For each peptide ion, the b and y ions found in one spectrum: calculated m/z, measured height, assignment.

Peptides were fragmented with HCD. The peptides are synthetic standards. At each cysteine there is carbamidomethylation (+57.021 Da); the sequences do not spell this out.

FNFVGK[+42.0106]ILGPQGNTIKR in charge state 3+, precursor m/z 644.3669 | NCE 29
175.119 [15] y1
262.119 [100] b2
303.214 [4] y2
409.187 [39] b3
457.264 [20] y8^2
485.775 [34] y9^2
508.255 [3] b4
542.317 [37] y10^2
598.859 [24] y11^2
631.389 [2] y5
683.912 [5] y12^2
688.410 [17] y6
712.423 [91] y13^2
735.382 [3] b6
761.957 [54] y14^2
816.469 [7] y7
835.491 [52] y15^2
892.513 [16] y16^2
913.521 [29] y8
970.543 [70] y9
1083.627 [37] y10
1196.711 [9] y11

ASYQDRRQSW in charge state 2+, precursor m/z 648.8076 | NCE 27
159.076 [2] b2
205.097 [8] y1
292.129 [11] y2
366.699 [100] y5^2
439.217 [5] b7^2
503.247 [11] b8^2
546.763 [19] b9^2
565.225 [12] b5
569.773 [5] y8^2
576.289 [6] y4
721.326 [3] b6
732.390 [16] y5
877.427 [3] b7

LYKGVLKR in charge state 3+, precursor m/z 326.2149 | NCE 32
175.119 [34] y1
286.698 [3] y5^2
303.214 [13] y2
350.745 [11] y6^2
416.298 [16] y3
432.277 [3] y7^2
462.271 [1] b4
515.366 [8] y4
572.388 [100] y5
700.483 [12] y6

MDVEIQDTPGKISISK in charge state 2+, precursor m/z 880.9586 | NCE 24
147.113 [14] y1
234.145 [34] y2
247.075 [16] b2
346.143 [25] b3
434.261 [26] y4
475.186 [66] b4
547.345 [17] y5
588.270 [34] b5
643.869 [49] y12^2
708.391 [39] y13^2
716.328 [13] b6
757.925 [73] y14^2
815.438 [13] y15^2
829.514 [72] y8
831.355 [32] b7
930.562 [64] y9
932.403 [14] b8
1045.589 [65] y10
1173.647 [100] y11
1286.731 [38] y12
1327.656 [21] b12
1415.774 [17] y13
1527.772 [20] b14